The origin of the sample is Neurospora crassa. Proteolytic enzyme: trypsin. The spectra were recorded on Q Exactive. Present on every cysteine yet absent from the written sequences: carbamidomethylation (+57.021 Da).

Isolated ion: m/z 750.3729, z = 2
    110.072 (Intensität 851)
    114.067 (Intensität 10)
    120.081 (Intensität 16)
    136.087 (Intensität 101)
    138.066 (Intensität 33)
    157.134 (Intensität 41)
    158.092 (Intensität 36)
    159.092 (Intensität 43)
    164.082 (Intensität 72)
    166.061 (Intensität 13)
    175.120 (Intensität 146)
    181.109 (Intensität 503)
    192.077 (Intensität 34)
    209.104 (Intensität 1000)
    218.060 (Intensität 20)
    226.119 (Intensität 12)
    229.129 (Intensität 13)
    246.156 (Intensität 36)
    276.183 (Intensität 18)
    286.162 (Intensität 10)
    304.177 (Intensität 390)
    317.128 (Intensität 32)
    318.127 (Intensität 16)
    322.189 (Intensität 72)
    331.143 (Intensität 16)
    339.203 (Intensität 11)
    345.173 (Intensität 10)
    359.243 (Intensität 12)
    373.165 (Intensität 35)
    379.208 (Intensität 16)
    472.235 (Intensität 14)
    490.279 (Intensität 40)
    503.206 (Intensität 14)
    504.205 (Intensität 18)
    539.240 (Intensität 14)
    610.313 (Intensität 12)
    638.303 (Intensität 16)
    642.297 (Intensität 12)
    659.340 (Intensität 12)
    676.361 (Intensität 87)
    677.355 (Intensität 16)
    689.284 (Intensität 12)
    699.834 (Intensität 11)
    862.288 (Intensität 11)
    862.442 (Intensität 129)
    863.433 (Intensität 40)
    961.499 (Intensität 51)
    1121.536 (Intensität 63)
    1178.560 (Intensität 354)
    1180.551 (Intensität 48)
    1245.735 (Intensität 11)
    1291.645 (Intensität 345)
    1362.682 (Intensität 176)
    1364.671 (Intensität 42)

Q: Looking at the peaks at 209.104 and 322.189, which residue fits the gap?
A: The match is leucine or isoleucine (L/I): gap 113.085, residue mass 113.084.

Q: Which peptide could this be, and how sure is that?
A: HAIGCVWWMLAR
Assignment confidence: 0.99

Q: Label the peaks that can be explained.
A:
- 110.07: immonium H
- 158.09: y(1)-NH3
- 159.09: immonium W
- 175.12: y(1)
- 181.11: a(2)
- 209.10: b(2)
- 218.06: internal GC
- 229.13: y(2)-NH3
- 246.16: y(2)
- 304.18: b(3)-H2O
- 317.13: internal GCV
- 318.13: internal WM
- 322.19: b(3)
- 331.14: internal IGC
- 345.17: internal WW-CO
- 359.24: y(3)
- 373.17: internal WW
- 379.21: b(4)
- 472.24: internal VWW
- 490.28: y(4)
- 503.21: internal GCVW
- 504.21: internal WWM
- 539.24: b(5)
- 610.31: a(6)
- 638.30: b(6)
- 659.34: y(5)-NH3
- 676.36: y(5)
- 862.44: y(6)
- 961.50: y(7)
- 1121.54: y(8)
- 1178.56: y(9)
- 1291.65: y(10)
- 1362.68: y(11)

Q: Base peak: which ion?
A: That's b(2) at m/z 209.104, in other words the first 2 residues (HA), charge 1+.